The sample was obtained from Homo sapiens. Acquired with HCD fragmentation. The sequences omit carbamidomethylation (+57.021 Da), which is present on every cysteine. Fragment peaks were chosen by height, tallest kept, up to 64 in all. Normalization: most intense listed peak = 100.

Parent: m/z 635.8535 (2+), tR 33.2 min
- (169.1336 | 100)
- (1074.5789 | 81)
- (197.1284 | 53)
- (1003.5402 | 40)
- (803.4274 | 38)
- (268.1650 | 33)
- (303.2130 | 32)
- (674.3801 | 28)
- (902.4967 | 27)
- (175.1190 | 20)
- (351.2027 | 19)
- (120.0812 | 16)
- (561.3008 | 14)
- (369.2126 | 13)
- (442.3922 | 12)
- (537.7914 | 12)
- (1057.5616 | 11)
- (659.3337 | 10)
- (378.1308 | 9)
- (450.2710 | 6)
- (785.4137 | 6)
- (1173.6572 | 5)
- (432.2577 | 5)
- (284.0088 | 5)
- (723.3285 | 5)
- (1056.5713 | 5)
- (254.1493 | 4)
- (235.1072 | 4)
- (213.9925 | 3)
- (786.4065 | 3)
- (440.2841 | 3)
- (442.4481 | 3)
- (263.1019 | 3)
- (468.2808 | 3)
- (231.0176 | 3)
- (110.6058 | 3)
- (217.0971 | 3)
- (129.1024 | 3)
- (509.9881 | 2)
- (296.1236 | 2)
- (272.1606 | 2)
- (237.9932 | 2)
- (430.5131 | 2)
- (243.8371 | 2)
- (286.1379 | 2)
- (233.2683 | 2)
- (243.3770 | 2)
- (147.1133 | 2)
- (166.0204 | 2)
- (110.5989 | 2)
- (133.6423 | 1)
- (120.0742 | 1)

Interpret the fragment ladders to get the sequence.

The precursor at m/z 635.8535, charge 2+, has a neutral mass of 1269.692 Da.

y fragments, read from the C-terminus, starting with one water and one proton (19.018):
y1 175.1190: +156.1012 = R
y2 303.2130: +128.0940 = K
y3 432.2577: +129.0447 = E
y4 561.3008: +129.0431 = E
y5 674.3801: +113.0793 = L/I
y6 803.4274: +129.0473 = E
y7 902.4967: +99.0693 = V
y8 1003.5402: +101.0435 = T
y9 1074.5789: +71.0387 = A
y10 1173.6572: +99.0783 = V
Mass difference, last y ion to MH+: 97.04 = P

In the b series, reading runs from the N-terminus and begins at a proton (1.007):
b2 197.1284: +196.1211 = tentatively P + V, order unknown
b3 268.1650: +71.0366 = A
b4 369.2126: +101.0476 = T
b5 468.2808: +99.0682 = V

The matching sequence is PVATVELEEKR, which has a calculated mass of 1269.693 Da. These steps cannot tell L from I.

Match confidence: 99%
What each peak is: 169.1336 is a2+, 175.1190 is y1+, 197.1284 is b2+, 254.1493 is internal VAT-H2O, 268.1650 is b3+, 272.1606 is internal VAT, 303.2130 is y2+, 351.2027 is b4-H2O+, 369.2126 is b4+, 432.2577 is y3+, 440.2841 is a5+, 450.2710 is b5-H2O+, 468.2808 is b5+, 537.7914 is y9++, 561.3008 is y4+, 674.3801 is y5+, 785.4137 is y6-H2O+, 786.4065 is y6-NH3+, 803.4274 is y6+, 902.4967 is y7+, 1003.5402 is y8+, 1056.5713 is y9-H2O+, 1057.5616 is y9-NH3+, 1074.5789 is y9+, 1173.6572 is y10+